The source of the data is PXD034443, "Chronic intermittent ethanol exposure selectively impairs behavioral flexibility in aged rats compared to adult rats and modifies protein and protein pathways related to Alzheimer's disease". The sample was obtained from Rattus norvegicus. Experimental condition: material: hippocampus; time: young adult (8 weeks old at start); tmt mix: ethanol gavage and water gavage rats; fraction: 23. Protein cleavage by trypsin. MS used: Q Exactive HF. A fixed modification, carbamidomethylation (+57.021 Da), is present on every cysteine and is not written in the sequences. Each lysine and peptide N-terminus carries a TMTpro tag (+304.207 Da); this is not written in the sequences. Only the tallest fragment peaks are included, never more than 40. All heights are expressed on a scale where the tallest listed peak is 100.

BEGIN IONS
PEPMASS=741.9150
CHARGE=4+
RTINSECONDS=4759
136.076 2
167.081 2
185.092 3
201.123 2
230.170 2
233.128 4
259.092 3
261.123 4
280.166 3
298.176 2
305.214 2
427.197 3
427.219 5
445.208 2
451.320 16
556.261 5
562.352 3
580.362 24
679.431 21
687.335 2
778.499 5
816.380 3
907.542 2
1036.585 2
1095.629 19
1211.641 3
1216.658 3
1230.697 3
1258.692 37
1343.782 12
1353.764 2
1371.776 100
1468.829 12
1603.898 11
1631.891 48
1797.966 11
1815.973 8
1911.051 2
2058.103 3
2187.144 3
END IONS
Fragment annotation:
| m/z | ion |
|---|---|
| 451.320 | y1 |
| 580.362 | y2 |
| 679.431 | y3 |
| 778.499 | y4 |
| 907.542 | y5 |
| 1036.585 | y6 |
| 1095.629 | b4 |
| 1258.692 | b5 |
| 1371.776 | b6 |
| 1468.829 | b7 |
| 1631.891 | b8 |
| 1815.973 | b10 |
| 2058.103 | b12 |
| 2187.144 | b13 |
| 562.352 | y2-H2O |
| 1353.764 | b6-H2O |
| 1797.966 | b10-H2O |
| 1911.051 | b11-H2O |
| 1230.697 | a5 |
| 1343.782 | a6 |
| 1603.898 | a8 |
| 167.081 | int. PS-H2O |
| 185.092 | int. PS |
| 201.123 | int. SI |
| 233.128 | int. PY-CO |
| 259.092 | int. EE |
| 261.123 | int. PY |
| 280.166 | int. PSI-H2O |
| 298.176 | int. PSI |
| 427.219 | int. PSIE |
| 445.208 | int. PYPS |
| 556.261 | int. PSIEE |
| 687.335 | int. PYPSIE |
| 136.076 | imm(Y) |
| 305.214 | tag ion |
First choice: NKEDYIPYPSIEEVVEK
Confidence in the match: very high, 99%
Alternative assignments: none close
PTMs: only the fixed ones | Calculated monoisotopic mass: 2963.6313 Da | Precursor error: -0.2 ppm | Explained intensity: 97% | Source protein: RAP1 GTPase activating protein 2 (Rap1gap2, A0A8I6AMZ1) | Residues: 158-174 | Stretches of unproven order: N1-D4, P9-S10